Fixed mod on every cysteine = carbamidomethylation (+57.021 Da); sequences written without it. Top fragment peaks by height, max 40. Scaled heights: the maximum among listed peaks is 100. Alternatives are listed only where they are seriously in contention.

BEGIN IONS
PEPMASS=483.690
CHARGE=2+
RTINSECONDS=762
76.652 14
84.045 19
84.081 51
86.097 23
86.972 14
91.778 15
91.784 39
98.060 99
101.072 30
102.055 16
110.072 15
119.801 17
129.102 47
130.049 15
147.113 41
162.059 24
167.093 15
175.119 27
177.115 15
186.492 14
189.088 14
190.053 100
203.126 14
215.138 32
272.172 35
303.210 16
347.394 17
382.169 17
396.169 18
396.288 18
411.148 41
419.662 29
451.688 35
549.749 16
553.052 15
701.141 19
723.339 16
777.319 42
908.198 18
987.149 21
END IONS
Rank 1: [+42.0106]-M[+15.9949]DQEEEK [80%]
Observed mass: 965.365 Da
Assigned peaks: {"190.053": "b1", "84.081": "Imm-K-NH3", "129.102": "y1-H2O", "777.319": "y6", "147.113": "y1", "451.688": "prec-CH4SO++", "101.072": "Imm-Q", "162.059": "a1", "84.045": "Imm-E-H2O", "102.055": "Imm-E"}

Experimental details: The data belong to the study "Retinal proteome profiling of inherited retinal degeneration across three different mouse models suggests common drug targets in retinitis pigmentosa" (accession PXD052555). Origin (species): Mus musculus. Recorded for this sample: material: retina; genotype: Pde6b rd10 homozygous; health: retinitis pigmentosa model; time: postnatal day 38; setting: dark rearing to postnatal day 28, then cyclic light rearing for 9 days; sex: female. Digested with trypsin. The instrument was Q Exactive, and the fragmentation method was HCD.